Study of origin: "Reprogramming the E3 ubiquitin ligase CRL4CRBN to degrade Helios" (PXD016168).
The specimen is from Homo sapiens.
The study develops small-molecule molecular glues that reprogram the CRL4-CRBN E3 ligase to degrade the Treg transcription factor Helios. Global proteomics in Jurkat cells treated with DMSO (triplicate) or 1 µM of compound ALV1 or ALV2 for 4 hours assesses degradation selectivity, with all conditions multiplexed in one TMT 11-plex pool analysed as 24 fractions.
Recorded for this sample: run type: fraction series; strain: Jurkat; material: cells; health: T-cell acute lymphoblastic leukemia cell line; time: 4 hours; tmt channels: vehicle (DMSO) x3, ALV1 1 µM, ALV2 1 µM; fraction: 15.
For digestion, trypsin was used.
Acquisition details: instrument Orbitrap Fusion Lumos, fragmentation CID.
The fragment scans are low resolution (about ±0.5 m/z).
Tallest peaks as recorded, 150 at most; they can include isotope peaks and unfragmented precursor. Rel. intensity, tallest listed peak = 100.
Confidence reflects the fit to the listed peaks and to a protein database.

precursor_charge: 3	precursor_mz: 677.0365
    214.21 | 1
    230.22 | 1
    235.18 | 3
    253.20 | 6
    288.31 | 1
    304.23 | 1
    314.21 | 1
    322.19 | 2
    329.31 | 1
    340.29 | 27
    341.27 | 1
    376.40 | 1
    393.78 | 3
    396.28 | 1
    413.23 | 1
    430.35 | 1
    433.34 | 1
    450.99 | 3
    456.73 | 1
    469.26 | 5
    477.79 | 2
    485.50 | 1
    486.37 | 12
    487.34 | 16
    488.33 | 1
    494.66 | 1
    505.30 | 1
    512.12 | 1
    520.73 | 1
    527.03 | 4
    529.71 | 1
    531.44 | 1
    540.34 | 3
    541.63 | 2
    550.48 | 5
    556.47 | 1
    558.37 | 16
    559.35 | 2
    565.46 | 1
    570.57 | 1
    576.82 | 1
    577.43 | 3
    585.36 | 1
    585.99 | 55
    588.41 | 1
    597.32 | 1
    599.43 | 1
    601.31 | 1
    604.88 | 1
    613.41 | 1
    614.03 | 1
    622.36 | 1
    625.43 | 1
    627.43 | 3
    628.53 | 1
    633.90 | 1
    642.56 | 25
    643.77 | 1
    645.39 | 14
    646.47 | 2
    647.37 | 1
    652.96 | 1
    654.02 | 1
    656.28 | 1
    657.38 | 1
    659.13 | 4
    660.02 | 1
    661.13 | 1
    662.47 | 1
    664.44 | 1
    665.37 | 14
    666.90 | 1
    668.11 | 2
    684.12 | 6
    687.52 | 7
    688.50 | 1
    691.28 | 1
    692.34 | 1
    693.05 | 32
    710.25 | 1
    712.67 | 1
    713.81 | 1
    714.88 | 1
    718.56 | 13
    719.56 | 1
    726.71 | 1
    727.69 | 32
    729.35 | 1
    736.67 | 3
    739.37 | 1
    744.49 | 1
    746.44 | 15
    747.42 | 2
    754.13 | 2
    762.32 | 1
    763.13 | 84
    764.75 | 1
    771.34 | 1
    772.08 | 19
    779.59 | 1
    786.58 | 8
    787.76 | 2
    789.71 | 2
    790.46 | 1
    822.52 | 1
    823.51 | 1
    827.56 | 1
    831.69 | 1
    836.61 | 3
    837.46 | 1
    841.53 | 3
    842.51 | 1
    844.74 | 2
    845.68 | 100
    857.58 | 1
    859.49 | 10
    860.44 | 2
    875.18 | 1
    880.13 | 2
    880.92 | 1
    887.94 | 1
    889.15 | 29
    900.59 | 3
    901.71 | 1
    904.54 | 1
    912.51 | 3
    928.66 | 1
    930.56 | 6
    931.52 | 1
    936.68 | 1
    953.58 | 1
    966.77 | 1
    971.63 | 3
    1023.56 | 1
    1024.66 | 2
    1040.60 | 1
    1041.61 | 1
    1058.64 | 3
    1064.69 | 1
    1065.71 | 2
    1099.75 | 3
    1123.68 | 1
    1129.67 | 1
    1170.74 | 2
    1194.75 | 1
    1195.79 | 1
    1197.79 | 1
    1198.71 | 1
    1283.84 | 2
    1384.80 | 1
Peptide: [TMT6plex]-SLTGVVNAQALTSAFSPH
How sure: 99%
Other possibilities: none close
Calculated mass: 2028.0843 Da
Error: +1.7 ppm
Share of listed intensity explained: 83%
Bond coverage: 12 of 17
Protein match: D-3-phosphoglycerate dehydrogenase (PHGDH, O43175)
Measured neutral mass: 2028.088 Da
Termini: one end was not made by the enzyme
Stretches of unproven order: S1-V5, P17-H18
Annotation: 253.20 y2 | 340.29 y3 | 487.34 y4 | 558.37 y5 | 645.39 y6 | 746.44 y7 | 859.49 y8 | 930.56 y9 | 1058.64 y10 | 687.52 b5 | 786.58 b6 | 900.59 b7 | 971.63 b8 | 486.37 b8 2+ | 1099.75 b9 | 550.48 b9 2+ | 1170.74 b10 | 585.99 b10 2+ | 642.56 b11 2+ | 693.05 b12 2+ | 736.67 b13 2+ | 772.08 b14 2+ | 845.68 b15 2+ | 889.15 b16 2+ | 235.18 y2-H2O | 322.19 y3-H2O | 469.26 y4-H2O | 540.34 y5-H2O | 627.43 y6-H2O | 841.53 y8-H2O | 912.51 y9-H2O | 541.63 b9-H2O 2+ | 684.12 b12-H2O 2+ | 727.69 b13-H2O 2+ | 763.13 b14-H2O 2+ | 836.61 b15-H2O 2+ | 880.13 b16-H2O 2+ | 488.33 y4 isotope | 559.35 y5 isotope | 628.53 y6-H2O isotope | 646.47 y6 isotope | 688.50 b5 isotope | 747.42 y7 isotope | 787.76 b6 isotope | 842.51 y8-H2O isotope | 860.44 y8 isotope | 901.71 b7 isotope | 931.52 y9 isotope